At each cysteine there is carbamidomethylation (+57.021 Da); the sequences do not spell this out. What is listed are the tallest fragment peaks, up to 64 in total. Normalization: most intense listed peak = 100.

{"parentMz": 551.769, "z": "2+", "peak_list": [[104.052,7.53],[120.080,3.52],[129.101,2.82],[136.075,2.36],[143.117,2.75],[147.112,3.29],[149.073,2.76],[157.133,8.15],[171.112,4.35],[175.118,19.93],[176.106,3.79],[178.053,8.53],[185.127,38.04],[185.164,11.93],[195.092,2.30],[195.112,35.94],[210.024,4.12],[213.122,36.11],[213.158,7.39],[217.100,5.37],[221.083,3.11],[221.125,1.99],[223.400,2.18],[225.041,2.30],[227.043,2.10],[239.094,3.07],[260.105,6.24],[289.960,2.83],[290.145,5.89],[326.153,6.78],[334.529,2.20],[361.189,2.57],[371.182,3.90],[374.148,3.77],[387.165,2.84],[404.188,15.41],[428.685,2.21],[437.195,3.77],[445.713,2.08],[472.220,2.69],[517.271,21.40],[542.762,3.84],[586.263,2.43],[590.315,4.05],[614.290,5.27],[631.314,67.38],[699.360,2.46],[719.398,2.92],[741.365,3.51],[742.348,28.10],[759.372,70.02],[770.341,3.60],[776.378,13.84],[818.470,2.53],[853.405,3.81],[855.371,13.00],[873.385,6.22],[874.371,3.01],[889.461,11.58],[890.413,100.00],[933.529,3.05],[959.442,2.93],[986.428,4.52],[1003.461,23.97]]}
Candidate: IT[-18.0106]M[+15.9949]QNLNDR, possible, 45% / LT[-18.0106]M[+15.9949]QNLNDR, possible, 45%
Precursor neutral mass: 1101.523 Da
Annotation (best match):
* 759.37 = y6
* 631.31 = y5
* 742.35 = y6-17
* 517.27 = y4
* 175.12 = y1
* 404.19 = y3
* 104.05 = imm M
* 326.15 = b3-18
* 290.15 = y2
* 614.29 = y5-17
* 371.18 = y6-18^2
* 542.76 = prec-18^2
* 741.37 = y6-18
* 387.17 = y3-17
* 472.22 = b4
* 586.26 = b5

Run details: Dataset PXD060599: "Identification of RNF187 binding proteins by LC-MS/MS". The sample was taken from Homo sapiens. Conditions of this sample: strain: human spermatogonial stem cell line; material: cell lysate immunoprecipitate; treatment: GFP control (anti-Flag IP); genotype: GFP control plasmid; medium: DMEM/F-12 with 10% FBS; extract: anti-Flag immunoprecipitation, in-gel tryptic digest. Proteolysis: trypsin. Spectra from Orbitrap Fusion Lumos. These are deconvoluted peaks, so an ion of higher charge, the precursor included, can appear at its 1+ m/z.